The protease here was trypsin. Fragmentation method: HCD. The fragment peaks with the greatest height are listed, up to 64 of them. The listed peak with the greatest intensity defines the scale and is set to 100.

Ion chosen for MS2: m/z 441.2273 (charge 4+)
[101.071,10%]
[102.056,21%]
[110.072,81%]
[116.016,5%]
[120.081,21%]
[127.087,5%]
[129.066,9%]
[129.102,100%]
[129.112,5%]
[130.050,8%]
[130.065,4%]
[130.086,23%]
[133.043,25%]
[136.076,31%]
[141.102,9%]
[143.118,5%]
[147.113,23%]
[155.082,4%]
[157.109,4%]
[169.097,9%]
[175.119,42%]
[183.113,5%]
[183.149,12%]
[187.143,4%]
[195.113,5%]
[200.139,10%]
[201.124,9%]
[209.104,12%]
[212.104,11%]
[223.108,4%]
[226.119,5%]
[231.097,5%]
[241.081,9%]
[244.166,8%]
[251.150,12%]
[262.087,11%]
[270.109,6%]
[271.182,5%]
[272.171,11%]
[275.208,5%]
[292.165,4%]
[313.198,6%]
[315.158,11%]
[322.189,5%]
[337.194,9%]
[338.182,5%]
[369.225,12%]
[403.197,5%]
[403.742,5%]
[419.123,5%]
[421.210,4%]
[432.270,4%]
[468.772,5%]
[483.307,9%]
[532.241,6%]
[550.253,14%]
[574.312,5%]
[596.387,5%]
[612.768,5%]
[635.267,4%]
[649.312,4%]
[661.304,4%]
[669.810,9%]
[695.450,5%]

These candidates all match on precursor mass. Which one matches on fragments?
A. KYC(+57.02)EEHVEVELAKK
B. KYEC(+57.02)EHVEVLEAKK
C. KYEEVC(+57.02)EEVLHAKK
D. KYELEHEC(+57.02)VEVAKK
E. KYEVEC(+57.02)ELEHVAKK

Which one? C, KYEEVC(+57.02)EEVLHAKK. Count the b and y ions that match: 3 for A, 4 for B, 9 for C, 4 for D and 5 for E.

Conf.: near certain, 99%
Marked peaks: 129.102 [y1-H2O]; 110.072 [imm H]; 136.076 [imm Y]; 133.043 [imm C(cam)]; 147.113 [y1]; 130.086 [y1-NH3]; 102.056 [imm E]; 550.253 [b4]; 483.307 [y4]; 532.241 [b4-H2O]; 275.208 [y2]; 695.450 [y6]; 403.197 [b3-H2O]; 596.387 [y5]; 322.189 [int LHA]; 403.742 [y7-H2O++]; 419.123 [int C(+57.02)EE]; 292.165 [b2]; 649.312 [b5]; 421.210 [b3]